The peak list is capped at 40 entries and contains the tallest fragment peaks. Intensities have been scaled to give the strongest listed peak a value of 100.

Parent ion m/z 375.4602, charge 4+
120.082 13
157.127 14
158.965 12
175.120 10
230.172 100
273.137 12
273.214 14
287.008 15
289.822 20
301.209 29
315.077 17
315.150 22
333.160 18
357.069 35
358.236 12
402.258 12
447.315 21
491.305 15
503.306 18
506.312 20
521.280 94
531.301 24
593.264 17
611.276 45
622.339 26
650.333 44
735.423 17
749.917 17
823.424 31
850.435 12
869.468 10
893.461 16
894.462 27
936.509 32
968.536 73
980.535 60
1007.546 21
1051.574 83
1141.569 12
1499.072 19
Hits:
- [TMT6plex]-ATEVAGVIDK[TMT6plex] plus a calcium ion in place of two protons (+37.947 Da), site not determined: outside chance
Assignments:
* 230.17 = cleaved tag
* 273.21 = a_1
* 301.21 = b_1
* 402.26 = b_2
* 503.31 = a_3
* 531.30 = b_3
* 749.92 = parent++
* 869.47 = y_6
* 968.54 = y_7

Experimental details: Organism of origin: Cupriavidus necator H16. Sample details: strain: H16; material: cells. Digestion enzyme: trypsin. Mass spectrometer: Q Exactive. Peaks come from MaxQuant's processed lists, in which most multiply charged fragments are given as 1+.